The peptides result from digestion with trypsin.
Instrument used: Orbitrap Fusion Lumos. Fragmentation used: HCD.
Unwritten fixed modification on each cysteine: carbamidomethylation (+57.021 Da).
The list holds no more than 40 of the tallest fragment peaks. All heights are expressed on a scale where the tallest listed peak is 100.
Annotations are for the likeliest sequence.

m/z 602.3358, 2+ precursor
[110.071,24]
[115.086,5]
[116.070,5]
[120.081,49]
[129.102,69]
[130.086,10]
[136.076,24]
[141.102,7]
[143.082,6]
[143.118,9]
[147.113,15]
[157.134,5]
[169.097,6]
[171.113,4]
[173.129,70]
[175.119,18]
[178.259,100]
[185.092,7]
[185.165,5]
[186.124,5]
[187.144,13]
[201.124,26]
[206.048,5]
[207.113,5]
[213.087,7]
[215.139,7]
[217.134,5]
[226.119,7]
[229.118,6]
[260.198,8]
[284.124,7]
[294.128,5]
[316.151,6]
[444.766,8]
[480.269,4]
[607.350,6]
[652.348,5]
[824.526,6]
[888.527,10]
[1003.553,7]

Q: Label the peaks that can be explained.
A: a2 173.129; y1-H2O 129.102; b2 201.124; y1 147.113; y1-NH3 130.086; y8 888.527; y2 260.198; y8++ 444.766; internal DPA 284.124; y9 1003.553; y5 607.350; y8-CH4SO 824.526; b3 316.151

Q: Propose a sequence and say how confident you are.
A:
* SIDPALSM(+15.99)LIK - 0.99